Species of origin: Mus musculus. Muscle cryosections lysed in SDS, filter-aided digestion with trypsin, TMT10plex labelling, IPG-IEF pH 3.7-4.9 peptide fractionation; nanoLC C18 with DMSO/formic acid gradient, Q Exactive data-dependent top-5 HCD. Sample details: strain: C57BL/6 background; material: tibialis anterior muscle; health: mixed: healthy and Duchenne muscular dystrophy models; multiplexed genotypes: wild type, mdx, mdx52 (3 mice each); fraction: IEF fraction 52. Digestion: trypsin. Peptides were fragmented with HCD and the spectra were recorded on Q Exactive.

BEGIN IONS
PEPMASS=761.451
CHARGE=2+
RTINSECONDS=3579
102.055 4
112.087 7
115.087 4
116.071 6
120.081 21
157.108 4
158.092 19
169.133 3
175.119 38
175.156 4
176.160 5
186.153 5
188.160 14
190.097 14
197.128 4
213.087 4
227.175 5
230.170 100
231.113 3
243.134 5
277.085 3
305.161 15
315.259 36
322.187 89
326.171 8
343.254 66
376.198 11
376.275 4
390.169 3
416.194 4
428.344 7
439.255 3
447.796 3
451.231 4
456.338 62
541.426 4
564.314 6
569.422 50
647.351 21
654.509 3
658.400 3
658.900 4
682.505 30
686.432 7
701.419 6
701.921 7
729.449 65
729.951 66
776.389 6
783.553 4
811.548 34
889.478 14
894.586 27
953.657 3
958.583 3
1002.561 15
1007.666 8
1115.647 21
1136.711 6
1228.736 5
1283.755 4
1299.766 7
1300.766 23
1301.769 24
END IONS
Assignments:
- 175.119: y1 +R
- 322.187: y2 +F
- 451.231: y3 +E
- 564.314: y4 +I
- 343.254: b1 +(+229.16)-L
- 456.338: b2 +L
- 569.422: b3 +L
- 682.505: b4 +L
- 811.548: b5 +E
- 958.583: b6 +M(+15.99)
- 157.108: y1-H2O
- 158.092: y1-NH3
- 305.161: y2-NH3
- 647.351: y5-CH4SO
- 776.389: y6-CH4SO
- 889.478: y7-CH4SO
- 1002.561: y8-CH4SO
- 1115.647: y9-CH4SO
- 894.586: b6-CH4SO
- 1007.666: b7-CH4SO
- 1136.711: b8-CH4SO
- 315.259: a1
- 428.344: a2
- 541.426: a3
- 654.509: a4
- 783.553: a5
- 729.449: precursor-CH4SO++
- 227.175: int LL
- 243.134: int LE
- 277.085: int EM(+15.99)
- 390.169: int LEM(+15.99)
- 102.055: Imm-E
- 112.087: Imm-R-NH3
- 120.081: Imm-F
- 230.170: whole tag
- 729.951: precursor-CH4SO++ isotope
Peptide call: (+229.16)-LLLLEM(+15.99)IEFR (99%)
Matched intensity: 82%; Cleavages seen: 9 of 9; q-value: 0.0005; From protein: MIF4G domain-containing protein (Mif4gd, Q3UBZ5); Protein's organism: Mus musculus; Residues whose order the peaks leave open: none